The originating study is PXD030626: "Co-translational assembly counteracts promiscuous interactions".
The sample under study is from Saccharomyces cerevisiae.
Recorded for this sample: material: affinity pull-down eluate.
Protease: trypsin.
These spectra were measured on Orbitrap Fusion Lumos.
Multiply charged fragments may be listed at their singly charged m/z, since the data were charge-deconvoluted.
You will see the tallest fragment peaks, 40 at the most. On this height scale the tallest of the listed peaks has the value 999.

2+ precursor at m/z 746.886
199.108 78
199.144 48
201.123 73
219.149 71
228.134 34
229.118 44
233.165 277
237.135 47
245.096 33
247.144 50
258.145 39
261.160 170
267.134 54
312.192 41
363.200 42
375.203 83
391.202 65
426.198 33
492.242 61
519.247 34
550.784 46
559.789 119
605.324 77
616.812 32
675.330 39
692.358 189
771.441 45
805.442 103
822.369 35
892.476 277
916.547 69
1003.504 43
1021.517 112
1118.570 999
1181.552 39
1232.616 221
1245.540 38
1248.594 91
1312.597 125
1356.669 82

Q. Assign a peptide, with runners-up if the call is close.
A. FLNPESLSLETSR, probability 99%

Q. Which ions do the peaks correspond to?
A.
201.123,int(SL)
228.134,int(LN)
233.165,a2
261.160,b2
363.200,y3
375.203,b3
492.242,y4
550.784,y10-H2O(2+)
559.789,y10(2+)
605.324,y5
616.812,y11(2+)
675.330,y6-NH3
692.358,y6
805.442,y7
892.476,y8
1003.504,y9-H2O
1021.517,y9
1118.570,y10
1232.616,y11

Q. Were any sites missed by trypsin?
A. There are none.

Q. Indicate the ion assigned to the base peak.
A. m/z 1118.570 is y10: the last 10 residues (PESLSLETSR), charge 1+.

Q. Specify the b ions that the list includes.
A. b2 and b3.

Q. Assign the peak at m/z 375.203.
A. m/z 375.203: b3, the first 3 residues (FLN), charge 1+.